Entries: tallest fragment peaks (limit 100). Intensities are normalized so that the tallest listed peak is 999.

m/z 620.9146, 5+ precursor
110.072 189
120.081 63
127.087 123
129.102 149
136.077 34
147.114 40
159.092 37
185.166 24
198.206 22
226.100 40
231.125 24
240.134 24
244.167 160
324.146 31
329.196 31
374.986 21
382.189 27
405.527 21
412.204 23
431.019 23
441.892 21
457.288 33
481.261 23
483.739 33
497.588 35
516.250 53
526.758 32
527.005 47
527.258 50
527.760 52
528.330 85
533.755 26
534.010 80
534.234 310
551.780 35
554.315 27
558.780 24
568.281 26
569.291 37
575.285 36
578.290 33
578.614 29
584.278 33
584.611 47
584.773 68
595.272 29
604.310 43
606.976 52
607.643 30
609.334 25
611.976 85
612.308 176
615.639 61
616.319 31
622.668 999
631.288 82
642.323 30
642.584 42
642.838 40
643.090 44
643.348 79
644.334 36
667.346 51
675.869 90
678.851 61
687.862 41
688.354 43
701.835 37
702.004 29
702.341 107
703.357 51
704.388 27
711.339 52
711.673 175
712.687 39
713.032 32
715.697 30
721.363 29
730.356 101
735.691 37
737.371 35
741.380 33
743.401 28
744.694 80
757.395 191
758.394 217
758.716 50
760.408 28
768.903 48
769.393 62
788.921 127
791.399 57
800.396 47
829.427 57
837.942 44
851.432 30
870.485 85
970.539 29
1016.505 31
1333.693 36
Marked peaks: y1 +K (147.114), y2 +P (244.167), y4 +GR (457.288), y5 +A (528.330), y6 +D (643.348), y7 +N (757.395), y8 +I (870.485), y12++ (675.869), y13++ +W (768.903), b4 (534.234), b5 +P (631.288), b6 +V (730.356), b7 +V (829.427), b8++ +H (483.739), b9++ +S (527.258), b10++ +D (584.773), b14+++ (584.278), b17+++ +PFH (711.339), y1-H2O (129.102), y12-NH3 (1333.693), y12-NH3++ (667.346), y13-NH3++ (760.408), internal PFH (382.189), internal PFHV (481.261), immonium H (110.072), immonium F (120.081), immonium W (159.092), b9++ M+1 (527.760), b14+++ M+1 (584.611)
Possible sequences:
* RFDDPVVHSDMKHWPFHVINDAGRPK: 99%
Mods: none
Formula: C140H206N42O37S
Explained intensity: 35%
Protein's organism: Pogona vitticeps
Observed mass: 3099.537 Da
Stretches of unproven order: R1-D4, M11-H13, P15-H17, G23-R24

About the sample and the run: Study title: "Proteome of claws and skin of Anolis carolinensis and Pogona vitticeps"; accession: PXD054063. Organisms in this study: Anolis carolinensis and Pogona vitticeps. Conditions of this sample: material: back skin. The protease used was trypsin. Fragment spectra were generated by HCD and measured on Orbitrap Exploris 480.